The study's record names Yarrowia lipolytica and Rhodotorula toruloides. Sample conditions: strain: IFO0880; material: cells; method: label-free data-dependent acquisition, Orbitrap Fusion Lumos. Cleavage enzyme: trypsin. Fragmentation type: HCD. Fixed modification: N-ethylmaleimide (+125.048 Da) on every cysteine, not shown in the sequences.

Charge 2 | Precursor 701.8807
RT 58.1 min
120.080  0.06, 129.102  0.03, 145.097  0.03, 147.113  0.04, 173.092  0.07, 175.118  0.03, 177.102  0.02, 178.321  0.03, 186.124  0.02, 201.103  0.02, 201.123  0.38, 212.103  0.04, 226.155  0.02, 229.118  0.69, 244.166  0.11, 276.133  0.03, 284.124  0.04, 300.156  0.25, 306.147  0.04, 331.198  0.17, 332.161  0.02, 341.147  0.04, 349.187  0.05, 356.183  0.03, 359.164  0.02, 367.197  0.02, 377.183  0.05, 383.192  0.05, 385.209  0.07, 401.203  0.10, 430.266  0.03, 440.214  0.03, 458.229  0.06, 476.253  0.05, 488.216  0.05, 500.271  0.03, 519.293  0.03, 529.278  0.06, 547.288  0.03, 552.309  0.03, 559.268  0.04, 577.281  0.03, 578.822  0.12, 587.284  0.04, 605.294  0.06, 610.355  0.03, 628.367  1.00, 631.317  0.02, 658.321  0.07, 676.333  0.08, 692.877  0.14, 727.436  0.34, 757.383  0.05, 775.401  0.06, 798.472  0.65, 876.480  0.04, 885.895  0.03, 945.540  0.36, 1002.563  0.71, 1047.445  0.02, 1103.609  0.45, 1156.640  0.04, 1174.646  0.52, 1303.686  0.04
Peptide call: VEATGFAVPTVSPK, almost certain
Intensity explained: 90% | Bond coverage: 12 of 13 | Observed mass: 1401.747 Da | Residues whose order the peaks leave open: P9-T10
Fragment assignments: 147.113 y1, 244.166 y2, 331.198 y3, 430.266 y4, 628.367 y6, 727.436 y7, 798.472 y8, 945.540 y9, 1002.563 y10, 1103.609 y11, 552.309 y11^2, 1174.646 y12, 1303.686 y13, 229.118 b2, 300.156 b3, 401.203 b4, 458.229 b5, 605.294 b6, 676.333 b7, 775.401 b8, 129.102 y1-H2O, 226.155 y2-H2O, 610.355 y6-H2O, 1156.640 y12-H2O, 578.822 y12-H2O^2, 383.192 b4-H2O, 440.214 b5-H2O, 587.284 b6-H2O, 658.321 b7-H2O, 757.383 b8-H2O, 201.123 a2, 692.877 prec-H2O^2, 145.097 int(AT-CO), 173.092 int(AT), 276.133 int(GFA), 306.147 int(TGF), 377.183 int(ATGF), 385.209 int(PTVS), 120.080 immonium F